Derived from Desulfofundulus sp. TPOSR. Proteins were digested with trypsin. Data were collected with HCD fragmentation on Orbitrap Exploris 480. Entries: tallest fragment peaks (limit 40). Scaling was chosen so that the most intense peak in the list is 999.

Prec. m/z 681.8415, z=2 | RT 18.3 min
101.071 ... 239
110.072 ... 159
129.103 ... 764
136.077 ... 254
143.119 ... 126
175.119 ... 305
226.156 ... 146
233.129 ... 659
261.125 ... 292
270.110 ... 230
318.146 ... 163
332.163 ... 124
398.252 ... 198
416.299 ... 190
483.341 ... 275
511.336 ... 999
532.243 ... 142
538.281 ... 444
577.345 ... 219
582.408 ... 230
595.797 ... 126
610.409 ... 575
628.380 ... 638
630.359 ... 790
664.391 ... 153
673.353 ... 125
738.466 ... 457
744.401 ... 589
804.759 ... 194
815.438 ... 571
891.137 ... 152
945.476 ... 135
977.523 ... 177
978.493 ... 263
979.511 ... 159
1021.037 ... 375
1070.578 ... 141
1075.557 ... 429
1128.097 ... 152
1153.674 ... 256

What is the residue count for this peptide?
The peptide has 13 residues.

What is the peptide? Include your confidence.
ATDPYANPTLGSR 99%

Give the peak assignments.
136.077	Imm-Y
175.119	y1
270.110	b3-H2O
332.163	int. PYA
538.281	y10^2
595.797	y11^2
630.359	y6
744.401	y7
815.438	y8
1075.557	y10

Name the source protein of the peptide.
Flagellar hook-associated protein 1 (flgK, A0A1M6K404, Desulfofundulus thermosubterraneus), residues 46 to 58.